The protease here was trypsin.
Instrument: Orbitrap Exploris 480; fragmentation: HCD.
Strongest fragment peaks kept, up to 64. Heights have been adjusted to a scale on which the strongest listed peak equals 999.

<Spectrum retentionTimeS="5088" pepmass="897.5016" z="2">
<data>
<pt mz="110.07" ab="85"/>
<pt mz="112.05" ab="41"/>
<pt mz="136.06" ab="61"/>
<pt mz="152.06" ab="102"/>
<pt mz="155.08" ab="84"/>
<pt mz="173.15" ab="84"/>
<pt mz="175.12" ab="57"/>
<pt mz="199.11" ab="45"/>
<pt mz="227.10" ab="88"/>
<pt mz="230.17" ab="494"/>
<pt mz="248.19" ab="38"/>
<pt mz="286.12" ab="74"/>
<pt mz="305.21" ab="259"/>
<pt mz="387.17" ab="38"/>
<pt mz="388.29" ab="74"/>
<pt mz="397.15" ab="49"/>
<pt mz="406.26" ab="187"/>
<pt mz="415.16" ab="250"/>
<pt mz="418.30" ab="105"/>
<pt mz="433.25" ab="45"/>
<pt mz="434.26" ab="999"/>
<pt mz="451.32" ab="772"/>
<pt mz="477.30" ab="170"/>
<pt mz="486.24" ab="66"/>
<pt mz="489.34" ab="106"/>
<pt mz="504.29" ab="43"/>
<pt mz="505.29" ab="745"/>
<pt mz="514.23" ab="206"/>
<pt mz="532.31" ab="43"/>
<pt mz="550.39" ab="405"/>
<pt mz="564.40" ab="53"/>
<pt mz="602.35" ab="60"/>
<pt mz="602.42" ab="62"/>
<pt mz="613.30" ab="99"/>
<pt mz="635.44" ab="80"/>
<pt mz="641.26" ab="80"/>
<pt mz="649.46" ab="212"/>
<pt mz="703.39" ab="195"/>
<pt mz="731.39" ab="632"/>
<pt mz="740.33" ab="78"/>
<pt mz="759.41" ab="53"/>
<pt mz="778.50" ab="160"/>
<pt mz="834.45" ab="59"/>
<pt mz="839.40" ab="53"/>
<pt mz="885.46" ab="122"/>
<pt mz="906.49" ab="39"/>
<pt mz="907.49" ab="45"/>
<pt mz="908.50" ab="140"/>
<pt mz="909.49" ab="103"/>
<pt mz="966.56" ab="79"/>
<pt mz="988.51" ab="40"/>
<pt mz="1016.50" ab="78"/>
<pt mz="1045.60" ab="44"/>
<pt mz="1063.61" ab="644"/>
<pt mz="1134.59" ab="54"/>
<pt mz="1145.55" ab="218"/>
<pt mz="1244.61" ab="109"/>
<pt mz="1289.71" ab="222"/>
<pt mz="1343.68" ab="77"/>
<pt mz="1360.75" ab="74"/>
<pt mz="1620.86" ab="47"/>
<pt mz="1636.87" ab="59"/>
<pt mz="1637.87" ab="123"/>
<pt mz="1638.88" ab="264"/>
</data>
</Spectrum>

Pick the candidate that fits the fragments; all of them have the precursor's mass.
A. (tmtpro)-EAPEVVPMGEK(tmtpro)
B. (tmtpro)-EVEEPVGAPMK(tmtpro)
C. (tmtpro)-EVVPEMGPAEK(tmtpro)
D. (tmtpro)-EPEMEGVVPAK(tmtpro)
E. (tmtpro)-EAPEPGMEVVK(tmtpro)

Answer: E, (tmtpro)-EAPEPGMEVVK(tmtpro). b and y ions that find a matching peak: 10 for A, 4 for B, 4 for C, 4 for D and 18 for E.

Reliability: very high, 99%
Annotated peaks:
* 155.08 = internal-PG
* 199.11 = internal-PE-CO
* 227.10 = internal-PE
* 286.12 = internal-PGM
* 305.21 = whole tag
* 406.26 = a1
* 415.16 = internal-EPGM
* 434.26 = b1
* 451.32 = y1
* 477.30 = a2
* 505.29 = b2
* 514.23 = internal-PGMEV
* 532.31 = y7++
* 550.39 = y2
* 602.35 = b3
* 613.30 = internal-PGMEVV
* 641.26 = internal-PEPGME
* 649.46 = y3
* 703.39 = a4
* 731.39 = b4
* 778.50 = y4
* 885.46 = b6
* 966.56 = y6
* 988.51 = a7
* 1016.50 = b7
* 1045.60 = y7-H2O
* 1063.61 = y7
* 1145.55 = b8
* 1244.61 = b9
* 1289.71 = y9
* 1343.68 = b10
* 1360.75 = y10